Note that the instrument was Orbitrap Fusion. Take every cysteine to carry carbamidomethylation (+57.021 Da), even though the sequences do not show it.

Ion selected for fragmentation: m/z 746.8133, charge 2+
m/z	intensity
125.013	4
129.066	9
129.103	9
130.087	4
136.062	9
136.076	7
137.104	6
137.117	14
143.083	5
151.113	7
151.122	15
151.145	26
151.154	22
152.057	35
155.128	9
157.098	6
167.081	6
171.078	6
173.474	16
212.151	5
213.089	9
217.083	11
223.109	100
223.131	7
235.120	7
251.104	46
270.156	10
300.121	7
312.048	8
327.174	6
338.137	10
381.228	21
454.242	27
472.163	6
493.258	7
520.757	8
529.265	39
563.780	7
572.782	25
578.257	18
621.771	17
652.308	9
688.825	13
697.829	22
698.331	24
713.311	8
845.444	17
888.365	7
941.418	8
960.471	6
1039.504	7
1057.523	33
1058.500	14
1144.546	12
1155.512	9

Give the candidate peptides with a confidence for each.
SYSPDGK(+8)ES(ph)PSDK(+8)
How sure: almost certain

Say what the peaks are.
mz,ion
136.08,imm Y
137.12,y_1-H2O+
155.13,y_1+
213.09,internal PD
223.11,a_2+
251.10,b_2+
270.16,y_2+
300.12,internal SPD
338.14,b_3+
454.24,y_4+
529.27,y_10-H3PO4++
572.78,y_11-H3PO4++
578.26,y_10++
621.77,y_11++
652.31,y_6-H3PO4+
697.83,precursor-H3PO4++
698.33,precursor-H3PO4++ 13C
845.44,y_8-H3PO4+
941.42,b_9-H3PO4+
960.47,y_9-H3PO4+
1057.52,y_10-H3PO4+
1144.55,y_11-H3PO4+

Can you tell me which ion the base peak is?
The ion a_2+ gives the peak at m/z 223.109; it corresponds to the first 2 residues (SY), charge 1+, minus CO.